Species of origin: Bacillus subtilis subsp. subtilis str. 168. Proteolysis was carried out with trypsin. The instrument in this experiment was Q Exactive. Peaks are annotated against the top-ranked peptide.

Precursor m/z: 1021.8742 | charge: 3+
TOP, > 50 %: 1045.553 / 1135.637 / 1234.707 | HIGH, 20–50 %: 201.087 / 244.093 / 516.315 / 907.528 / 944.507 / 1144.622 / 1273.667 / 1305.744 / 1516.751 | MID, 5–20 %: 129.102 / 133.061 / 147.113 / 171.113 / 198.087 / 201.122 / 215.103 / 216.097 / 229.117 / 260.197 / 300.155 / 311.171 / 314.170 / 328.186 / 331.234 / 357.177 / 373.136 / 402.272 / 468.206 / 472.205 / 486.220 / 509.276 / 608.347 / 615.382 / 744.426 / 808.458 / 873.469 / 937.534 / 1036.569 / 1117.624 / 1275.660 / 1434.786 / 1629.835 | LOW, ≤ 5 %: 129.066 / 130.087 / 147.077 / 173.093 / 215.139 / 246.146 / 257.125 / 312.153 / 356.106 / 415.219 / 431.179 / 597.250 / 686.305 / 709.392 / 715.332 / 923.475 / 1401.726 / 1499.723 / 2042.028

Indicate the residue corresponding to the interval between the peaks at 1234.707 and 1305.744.
The gap comes to 71.037. The residue that fits is alanine (A), residue mass 71.037.

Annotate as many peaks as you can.
147.113 y(1), 260.197 y(2), 331.234 y(3), 402.272 y(4), 516.315 y(5), 615.382 y(6), 744.426 y(7), 873.469 y(8), 944.507 y(9), 1045.553 y(10), 1144.622 y(11), 1273.667 y(12), 1401.726 y(13), 1516.751 y(14), 1629.835 y(15), 509.276 b(5), 608.347 b(6), 808.458 b(8), 907.528 b(9), 1135.637 b(11), 1234.707 b(12), 1305.744 b(13), 1434.786 b(14), 129.102 y(1)-H2O, 130.087 y(1)-NH3, 1499.723 y(14)-NH3, 1117.624 b(11)-H2O, 171.113 internal-VA, 173.093 internal-TA, 201.087 internal-AE, 201.122 internal-SL, 215.103 internal-VD, 216.097 internal-N[Deamidated]Q-CO, 229.117 internal-DL, 244.093 internal-N[Deamidated]Q, 257.125 internal-NAA, 300.155 internal-VAE, 311.171 internal-PNV, 314.170 internal-AEL, 328.186 internal-LVD, 357.177 internal-LN[Deamidated]Q, 373.136 internal-N[Deamidated]QE, 415.219 internal-SLVD, 431.179 internal-TAEE, 472.205 internal-N[Deamidated]QEV, 486.220 internal-ELN[Deamidated]Q

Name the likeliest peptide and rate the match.
1) VPTPNVSLVDLVAELN[Deamidated]QEVTAEEVNAALK, fairly confident

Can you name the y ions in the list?
y1, y2, y3, y4, y5, y6, y7, y8, y9, y10, y11, y12, y13, y14 and y15.

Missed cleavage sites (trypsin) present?
Zero missed sites.

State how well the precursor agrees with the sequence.
Since the calculated m/z is 1021.8747, the error works out to -0.5 ppm.

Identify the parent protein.
Glyceraldehyde-3-phosphate dehydrogenase 1 (gapA, P09124), residues 234 to 262.